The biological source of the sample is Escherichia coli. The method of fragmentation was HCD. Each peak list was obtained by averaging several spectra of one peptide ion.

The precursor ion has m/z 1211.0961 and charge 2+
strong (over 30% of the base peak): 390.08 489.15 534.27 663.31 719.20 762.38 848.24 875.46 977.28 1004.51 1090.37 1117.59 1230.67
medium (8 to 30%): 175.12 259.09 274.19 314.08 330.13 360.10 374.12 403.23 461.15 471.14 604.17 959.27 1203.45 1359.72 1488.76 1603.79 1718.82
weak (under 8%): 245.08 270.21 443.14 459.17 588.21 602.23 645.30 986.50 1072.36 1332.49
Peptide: C(+238.23)DM(+15.99)VDDEELLELVEMEVR
Probability: 0.99
Modifications: palmitoylation on C1 and oxidation on M3 | Formula: C105H177N21O37S3 | Calculated monoisotopic mass: 2420.1776 Da | Order taken from the database: C1-V4
Assigned peaks: 175.12 [y1], 245.08 [internal-DE], 259.09 [internal-EE], 274.19 [y2], 330.13 [internal-VDD], 360.10 [internal-DDE], 374.12 [internal-DEE], 403.23 [y3], 459.17 [internal-VDDE], 489.15 [internal-DDEE], 534.27 [y4], 645.30 [y5-H2O], 663.31 [y5], 762.38 [y6], 875.46 [y7], 986.50 [y8-H2O], 1004.51 [y8], 1117.59 [y9], 1230.67 [y10], 1359.72 [y11], 1488.76 [y12], 1603.79 [y13], 1718.82 [y14]